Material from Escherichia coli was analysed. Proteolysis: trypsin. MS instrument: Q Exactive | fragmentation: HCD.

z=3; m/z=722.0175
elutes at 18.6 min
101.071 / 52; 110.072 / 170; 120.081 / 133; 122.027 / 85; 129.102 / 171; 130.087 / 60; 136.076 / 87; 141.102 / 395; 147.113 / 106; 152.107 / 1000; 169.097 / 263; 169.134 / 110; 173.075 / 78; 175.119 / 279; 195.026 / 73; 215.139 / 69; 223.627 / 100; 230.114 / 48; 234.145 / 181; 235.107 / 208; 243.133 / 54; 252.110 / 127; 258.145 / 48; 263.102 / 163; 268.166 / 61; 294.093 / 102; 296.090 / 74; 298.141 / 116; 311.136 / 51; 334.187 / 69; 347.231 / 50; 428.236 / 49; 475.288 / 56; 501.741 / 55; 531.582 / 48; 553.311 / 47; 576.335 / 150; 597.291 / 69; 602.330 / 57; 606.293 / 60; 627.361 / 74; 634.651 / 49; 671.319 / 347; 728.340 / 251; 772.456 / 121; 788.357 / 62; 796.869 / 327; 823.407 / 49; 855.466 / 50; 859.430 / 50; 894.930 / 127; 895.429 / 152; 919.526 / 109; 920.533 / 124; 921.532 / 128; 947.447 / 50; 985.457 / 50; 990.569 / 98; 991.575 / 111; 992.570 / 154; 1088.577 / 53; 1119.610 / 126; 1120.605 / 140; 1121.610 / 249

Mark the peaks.
| m/z | ion |
|---|---|
| 175.119 | y1 +R |
| 223.627 | y3^2 +RD |
| 501.741 | y8^2 |
| 671.319 | y11^2 +PQN |
| 728.340 | y12^2 +N |
| 796.869 | y13^2 +H |
| 894.930 | y14^2 +K[Crotonyl] |
| 634.651 | y15^3 +L |
| 263.102 | b2 +DF |
| 823.407 | b6 |
| 428.236 | y3-H2O |
| 985.457 | y8-NH3 |
| 788.357 | y13-NH3^2 |
| 235.107 | a2 |
| 101.071 | Imm-Q |
| 110.072 | Imm-H |
| 120.081 | Imm-F |
| 895.429 | y14^2 isotope |

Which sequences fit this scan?
DFLK[Crotonyl]HNPQNPSWADRDR
P(correct): 99%